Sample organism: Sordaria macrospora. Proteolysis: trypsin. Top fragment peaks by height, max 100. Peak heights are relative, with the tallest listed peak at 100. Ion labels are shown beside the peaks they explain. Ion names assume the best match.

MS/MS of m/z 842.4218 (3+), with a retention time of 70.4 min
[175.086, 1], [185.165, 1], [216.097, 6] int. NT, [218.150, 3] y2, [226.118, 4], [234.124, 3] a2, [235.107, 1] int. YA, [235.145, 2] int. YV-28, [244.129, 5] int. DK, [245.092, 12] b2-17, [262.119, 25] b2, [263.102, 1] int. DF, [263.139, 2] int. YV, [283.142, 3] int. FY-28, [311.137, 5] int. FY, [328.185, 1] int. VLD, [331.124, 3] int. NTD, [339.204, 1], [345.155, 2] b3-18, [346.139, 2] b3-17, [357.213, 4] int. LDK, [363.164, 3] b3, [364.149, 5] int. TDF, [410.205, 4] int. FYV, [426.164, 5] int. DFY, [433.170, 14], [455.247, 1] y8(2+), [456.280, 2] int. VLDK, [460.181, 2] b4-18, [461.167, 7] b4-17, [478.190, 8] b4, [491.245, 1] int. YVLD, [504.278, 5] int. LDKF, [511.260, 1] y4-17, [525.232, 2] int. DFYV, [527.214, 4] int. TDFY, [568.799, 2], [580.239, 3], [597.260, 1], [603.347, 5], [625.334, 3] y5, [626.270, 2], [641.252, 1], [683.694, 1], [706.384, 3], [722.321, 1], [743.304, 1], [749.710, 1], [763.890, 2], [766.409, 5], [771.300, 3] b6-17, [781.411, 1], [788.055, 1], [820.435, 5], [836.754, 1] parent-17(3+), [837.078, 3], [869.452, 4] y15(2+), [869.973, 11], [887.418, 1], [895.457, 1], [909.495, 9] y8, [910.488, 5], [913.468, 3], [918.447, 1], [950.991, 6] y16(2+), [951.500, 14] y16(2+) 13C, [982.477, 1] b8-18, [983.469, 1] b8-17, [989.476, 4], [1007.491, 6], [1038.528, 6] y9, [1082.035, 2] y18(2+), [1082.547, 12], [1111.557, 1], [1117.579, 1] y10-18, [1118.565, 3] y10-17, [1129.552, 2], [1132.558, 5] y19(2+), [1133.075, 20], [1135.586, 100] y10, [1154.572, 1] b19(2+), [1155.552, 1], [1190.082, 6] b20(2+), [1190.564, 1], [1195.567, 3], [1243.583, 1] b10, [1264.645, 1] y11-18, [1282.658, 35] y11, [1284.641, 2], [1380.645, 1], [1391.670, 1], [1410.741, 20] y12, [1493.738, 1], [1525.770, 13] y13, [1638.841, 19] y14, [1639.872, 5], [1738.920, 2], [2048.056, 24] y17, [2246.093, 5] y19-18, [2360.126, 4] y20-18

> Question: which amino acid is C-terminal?
Lysine, symbol K.

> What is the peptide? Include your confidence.
FNTDFYVLDKFPEGARPFYAK
Match confidence: very strong

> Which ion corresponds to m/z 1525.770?
The m/z 1525.770 peak is y13, meaning the last 13 residues (DKFPEGARPFYAK), charge 1+.

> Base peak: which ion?
m/z 1135.586 is assigned as y10, that is, the last 10 residues (PEGARPFYAK), charge 1+.

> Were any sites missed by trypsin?
1 left uncut: after K10.

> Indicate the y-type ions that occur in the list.
y2, y5, y8, y9, y10, y11, y12, y13, y14, y15, y16, y17, y18 and y19.